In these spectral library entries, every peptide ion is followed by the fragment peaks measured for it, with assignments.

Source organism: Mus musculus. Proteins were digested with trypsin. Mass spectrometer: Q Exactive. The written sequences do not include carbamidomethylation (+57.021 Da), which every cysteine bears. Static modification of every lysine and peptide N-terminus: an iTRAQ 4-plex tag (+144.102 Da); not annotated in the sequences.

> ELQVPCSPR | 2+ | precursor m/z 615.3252
101.0710 <7> (imm(Q)),
110.0710 <26>,
112.0870 <9> (imm(R-NH3)),
120.0810 <23>,
133.0430 <5> (imm(C(cam))),
136.0760 <25>,
144.1060 <5>,
145.1080 <48> (whole tag),
145.1140 <14>,
156.0770 <52>,
157.1080 <6> (y1-H2O),
158.0920 <20> (y1-NH3),
169.1340 <7>,
175.1190 <100> (y1),
186.1130 <18>,
188.1510 <4>,
207.1380 <5>,
211.1190 <5>,
212.1030 <5>,
212.1390 <5>,
213.1600 <13>,
214.1080 <22>,
223.1080 <5>,
228.1340 <6>,
230.2000 <8>,
241.1550 <6>,
242.1500 <6>,
245.1720 <7>,
246.1560 <20> (a1),
255.1450 <13> (y2-NH3),
257.1610 <22>,
258.0910 <6>,
258.1930 <14>,
272.1720 <10> (y2),
273.1200 <4>,
273.1660 <11>,
274.1520 <33> (b1),
274.1870 <7>,
291.2150 <25>,
301.6680 <6>,
303.1450 <15>,
315.6650 <5>,
341.1940 <9> (y3-H2O),
342.1640 <30>,
345.1220 <9> (int. PCS),
359.2040 <5> (y3),
367.2090 <11>,
368.1940 <14>,
371.2780 <5>,
385.2190 <13>,
387.2340 <19> (b2),
388.2670 <14>,
398.7070 <5>,
404.2630 <7>,
413.2720 <8>,
422.2210 <16>,
428.2760 <5>,
430.2800 <5>,
431.2820 <9>,
434.2160 <7>,
441.2340 <6>,
442.3160 <6>,
445.7410 <5>,
452.2270 <5>,
453.2100 <5>,
470.2440 <5> (y8-NH3(2+)),
470.7440 <8>,
484.3070 <17>,
487.2990 <8> (a3),
501.3160 <9>,
502.3180 <25>,
515.2940 <48> (b3),
515.3320 <47>,
560.7870 <4>,
566.7900 <5>,
575.7940 <6>,
582.8070 <4>,
584.8000 <5>,
586.3730 <5>,
597.2920 <6>,
599.2610 <20> (y5-NH3),
606.3180 <12> (precursor-H2O(2+)),
715.3560 <25> (y6),
787.3040 <15>,
793.4230 <7>,
801.4490 <5>,
826.3960 <7>,
843.4160 <33> (y7),
858.3390 <22>,
890.4730 <20>,
918.4120 <6>,
956.4970 <68> (y8),
971.4240 <44>,
989.4490 <6>,
1020.5210 <10>,
1028.5560 <5>,
1067.5229 <12>,
1084.5081 <53>,
1085.5341 <80>,
1190.6689 <4>
Probability: 99%

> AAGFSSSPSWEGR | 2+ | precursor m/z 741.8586
101.0710 <7>,
107.5910 <5>,
110.0680 <5>,
110.0710 <33>,
111.9250 <5>,
120.0810 <7> (imm(F)),
125.4450 <6>,
133.0430 <7>,
136.0760 <18>,
145.1090 <100> (whole tag),
151.4410 <7>,
158.0920 <24> (y1-NH3),
159.0910 <33> (imm(W)),
163.1170 <7>,
175.1190 <70> (y1),
178.5660 <8>,
185.0920 <9> (int. SP),
188.1510 <52> (a1),
191.8500 <8>,
191.9180 <7>,
202.1180 <9>,
203.9720 <8>,
207.1380 <11>,
210.0400 <8>,
215.1140 <8> (y2-NH3),
216.1450 <54> (b1),
232.1400 <42> (y2),
243.9240 <8>,
244.1780 <9>,
254.1150 <10>,
258.1060 <8>,
259.1870 <9> (a2),
271.1760 <9>,
273.1680 <8>,
278.1760 <10>,
281.0500 <10>,
287.1840 <28> (b2),
291.2150 <33>,
309.1180 <11>,
314.4560 <9>,
326.1460 <10>,
327.6660 <9>,
344.2050 <41> (b3),
360.2010 <10>,
361.1840 <21> (y3),
374.1570 <11>,
386.2510 <13>,
391.1760 <9>,
402.2430 <12>,
419.2370 <11>,
429.2570 <8>,
453.2030 <10> (y8(2+)),
463.2780 <38> (a4),
473.2840 <14>,
491.2730 <35> (b4),
500.2150 <12> (int. PSWE),
502.2720 <11>,
515.2940 <18>,
530.2720 <36>,
549.2530 <9>,
560.1170 <9>,
572.3510 <13>,
578.3090 <11> (b5),
643.3530 <16>,
647.3340 <13> (b6-H2O),
665.3400 <11> (b6),
678.3110 <25>,
714.3220 <22> (y6-NH3),
731.3470 <40> (y6),
734.3570 <14> (b7-H2O),
752.3680 <15> (b7),
818.3790 <31> (y7),
905.4130 <26> (y8),
972.3470 <9>,
992.4480 <41> (y9),
1124.6440 <28>,
1139.5070 <20> (y10),
1196.5300 <39> (y11),
1267.5670 <57> (y12),
1338.5970 <55>
Probability: 99%

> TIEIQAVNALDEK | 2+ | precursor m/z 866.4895
101.0710 <6> (imm(Q)),
107.0730 <4>,
110.0710 <8>,
120.0810 <10>,
126.0550 <10>,
129.0660 <4>,
130.0650 <5>,
133.0430 <5>,
136.0760 <17>,
138.0550 <17>,
143.1090 <5>,
145.1080 <43> (whole tag),
154.7120 <5>,
158.0920 <10>,
159.0920 <14>,
160.0910 <5>,
161.0900 <7>,
161.0960 <12>,
162.0930 <8>,
163.1200 <4>,
169.0970 <5>,
175.1190 <23>,
197.1280 <5>,
199.1080 <5>,
204.0870 <6>,
212.1030 <6>,
218.1620 <15> (a1),
225.1240 <6>,
228.1820 <5>,
242.1500 <11>,
243.1080 <7>,
246.1560 <24> (b1),
255.1090 <6>,
258.1110 <5>,
258.1940 <5>,
260.1360 <9>,
273.1680 <13>,
290.2140 <6>,
291.2150 <100> (y1),
301.1980 <5>,
322.9800 <4>,
338.0980 <5>,
339.8040 <6>,
356.0560 <5>,
356.1900 <10> (int. AVNA),
358.2210 <8>,
359.2420 <15> (b2),
373.2210 <14>,
382.2240 <6>,
390.2820 <6>,
402.1900 <7>,
402.2480 <19> (y2-H2O),
404.2980 <12>,
406.2410 <14>,
416.1900 <11>,
417.1370 <6>,
418.1940 <31>,
420.2040 <11>,
420.2570 <43> (y2),
444.2600 <6>,
460.2900 <14> (a3),
488.2840 <69> (b3),
503.2800 <5>,
509.7900 <6>,
519.2650 <9>,
521.2740 <6>,
529.2760 <8>,
531.2790 <11>,
532.2810 <14>,
535.2850 <25> (y3),
543.3250 <6>,
545.2810 <7>,
563.2940 <11>,
572.2980 <6>,
573.3040 <7>,
580.3140 <7>,
590.3040 <11>,
601.3660 <21> (b4),
602.3270 <7>,
603.3920 <9>,
632.3370 <64>,
648.3710 <6> (y4),
662.3630 <6>,
669.4240 <6>,
692.3420 <6>,
719.4070 <9> (y5),
729.4270 <17> (b5),
732.3990 <8>,
735.3460 <7>,
741.3320 <7>,
775.3600 <19>,
786.4320 <7>,
798.4110 <9>,
800.4680 <10> (b6),
833.4510 <14> (y6),
904.3980 <9>,
932.5160 <12> (y7),
1003.5540 <10> (y8),
1078.9620 <5>,
1384.5820 <6>
Probability: 99%

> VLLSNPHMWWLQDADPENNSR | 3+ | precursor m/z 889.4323
101.0710 <9> (imm(Q)),
102.0550 <8> (imm(E)),
110.0710 <48> (imm(H)),
120.0810 <28>,
129.0660 <8>,
133.0430 <8>,
136.0760 <31>,
145.1090 <70> (whole tag),
155.0810 <8>,
159.0920 <29> (imm(W)),
163.1190 <9>,
167.0810 <10>,
175.1190 <31> (y1),
183.1490 <8>,
185.0920 <11>,
197.1280 <11>,
201.0870 <12>,
201.1230 <8>,
207.1240 <15>,
212.1030 <11>,
213.0870 <10>,
215.1390 <10>,
216.1830 <10> (a1),
224.1030 <11>,
226.1180 <8>,
227.1020 <14>,
228.1820 <10>,
230.1980 <8>,
235.1190 <10>,
240.0980 <16>,
241.0820 <12>,
242.1140 <14>,
243.1340 <16>,
244.1780 <17> (b1),
246.1550 <11>,
258.1080 <11>,
259.0920 <9>,
291.2150 <100>,
292.1770 <14>,
314.1710 <8>,
343.2460 <15>,
357.2600 <12> (b2),
362.2520 <9>,
388.2650 <12>,
400.1970 <12>,
404.2990 <24>,
412.1890 <13>,
420.2560 <12>,
430.7590 <8>,
438.2820 <14>,
439.2710 <39>,
453.2690 <22> (b7(2+)),
456.3300 <8>,
468.7320 <17>,
470.3470 <12> (b3),
472.2820 <8>,
490.2370 <10> (y4),
491.3300 <13>,
498.3400 <8>,
504.2520 <13>,
507.2900 <23>,
509.2420 <11>,
518.7910 <8> (b8(2+)),
523.2700 <14>,
535.2770 <8>,
536.3150 <8>,
602.2710 <7>,
605.3180 <8>,
606.3200 <13>,
620.3750 <16>,
624.2740 <35>,
647.3380 <8>,
649.3330 <12>,
653.4130 <13> (b5-H2O),
655.9030 <10>,
656.4060 <12>,
667.3150 <17>,
671.4210 <27> (b5),
681.2950 <11>,
695.3090 <8>,
699.3090 <8> (y6-NH3),
715.3560 <10>,
716.3320 <84> (y6),
717.4250 <8>,
744.3630 <11>,
752.3340 <28>,
768.4720 <8> (b6),
775.3910 <20>,
820.4560 <14>,
823.3700 <74>,
855.4740 <31>,
934.4760 <8>,
935.4810 <10>,
936.4560 <30>,
957.4020 <9>,
1007.4880 <22>,
1067.6290 <14>,
1136.5330 <32>,
1219.6071 <8>,
1633.7480 <8>
Probability: 99%

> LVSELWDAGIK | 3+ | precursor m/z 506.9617
102.0550 <1> (imm(E)),
104.0530 <2>,
110.0710 <3>,
120.0810 <12>,
130.0650 <5>,
132.0810 <1>,
136.0760 <5>,
143.1180 <1>,
145.1090 <14> (whole tag),
150.0580 <1>,
159.0760 <2> (int. DA-CO),
159.0920 <21> (imm(W)),
170.0600 <1>,
175.1190 <3>,
181.0970 <1>,
187.0710 <1> (int. DA),
187.0860 <3>,
189.0870 <2>,
190.0530 <1>,
215.1390 <1>,
228.1820 <6>,
230.1980 <2> (a1),
244.0930 <2> (int. DAG),
246.1930 <3>,
258.1940 <4> (b1),
285.0870 <5>,
291.2150 <100> (y1),
294.1830 <1>,
301.1990 <1>,
302.1140 <2> (int. WD),
323.1360 <1>,
348.2370 <1>,
349.2000 <1>,
357.2620 <4> (b2),
363.1870 <3>,
392.2620 <21>,
402.2470 <5>,
404.2990 <7> (y2),
410.2530 <1>,
420.2570 <7>,
426.2840 <3> (b3-H2O),
430.2420 <3>,
443.2730 <2>,
444.2930 <3> (b3),
453.2580 <2>,
454.2450 <1>,
461.2840 <1>,
461.3200 <13> (y3),
471.2680 <2>,
472.2520 <1>,
477.2780 <2>,
489.2790 <8>,
519.3070 <1>,
530.3440 <2>,
532.3580 <10> (y4),
545.3430 <3> (a4),
555.3250 <7> (b4-H2O),
556.3630 <3>,
572.3180 <1>,
573.3360 <21> (b4),
646.3300 <3>,
647.3850 <5> (y5),
658.4300 <1> (a5),
668.4100 <1> (b5-H2O),
685.4020 <1>,
686.4210 <9> (b5),
704.3720 <1>,
721.3480 <1>,
721.4440 <3>,
818.4150 <1>,
858.4700 <1>,
868.5110 <6>,
987.5250 <1> (b7)
Probability: 99%

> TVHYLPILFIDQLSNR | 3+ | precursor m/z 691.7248
110.0710 <12> (imm(H)),
120.0810 <42> (imm(F)),
136.0700 <5>,
136.0760 <65> (imm(Y)),
145.1080 <12> (whole tag),
145.1140 <4>,
158.0920 <8> (y1-NH3),
159.0910 <5>,
175.1190 <29> (y1),
179.0910 <4>,
183.1490 <75> (int. LP-CO),
197.1290 <4>,
199.1800 <5>,
211.1440 <44> (int. LP),
224.5520 <5>,
227.6480 <6>,
233.1650 <23> (int. LF-CO),
241.6450 <10> (b3(2+)),
244.0930 <15> (int. DQ),
246.1570 <10> (b1),
255.1090 <7>,
261.1600 <11> (int. LF),
271.3230 <4>,
272.1340 <4> (y2-NH3),
277.0910 <5>,
278.3570 <3>,
289.1620 <4> (y2),
291.2150 <12>,
294.0520 <4>,
299.0720 <8>,
302.5160 <5>,
309.1800 <6>,
310.0970 <5>,
323.1770 <48> (b4(2+)),
324.2280 <18> (int. LPI),
345.2240 <19> (b2),
348.2360 <10>,
357.1780 <12> (int. IDQ),
359.1660 <7> (y3-NH3),
362.7580 <4>,
365.7230 <11>,
370.7150 <4> (b5-H2O(2+)),
376.1920 <23> (y3),
377.8280 <4>,
379.7190 <61> (b5(2+)),
396.2040 <5>,
399.7180 <4>,
408.7240 <5>,
428.2460 <28> (b6(2+)),
454.2890 <32> (a3),
470.7920 <8>,
472.2510 <5> (y4-NH3),
479.2780 <6>,
482.2840 <100> (b3),
484.7880 <17> (b7(2+)),
489.2760 <20> (y4),
504.2470 <5> (int. FIDQ),
509.2670 <4>,
514.3100 <5>,
530.2770 <6>,
536.0040 <4>,
541.3320 <6> (b8(2+)),
559.2670 <7>,
593.3220 <6>,
599.3260 <10> (y5-H2O),
600.3090 <27> (y5-NH3),
615.3600 <6>,
617.3380 <80> (y5),
645.3490 <79> (b4),
650.3770 <4>,
652.2630 <8>,
672.3380 <6>,
673.7680 <7>,
674.2560 <6>,
682.2770 <6>,
682.7720 <8>,
715.3390 <4> (y6-NH3),
730.4340 <6> (a5),
732.3640 <72> (y6),
744.4030 <6>,
745.4040 <9>,
748.2920 <5>,
758.4320 <84> (b5),
814.3700 <8>,
815.4340 <8>,
845.4500 <48> (y7),
887.4810 <9>,
929.3930 <9>,
968.5710 <13> (b7),
974.5070 <5> (y8-H2O),
992.5160 <55> (y8),
1015.5320 <5>,
1030.4510 <7>,
1081.6520 <10> (b8),
1087.4659 <10>,
1087.5900 <5> (y9-H2O),
1096.4301 <4>,
1105.5990 <42> (y9),
1315.7321 <16> (y11),
1355.7960 <4>
Probability: 99%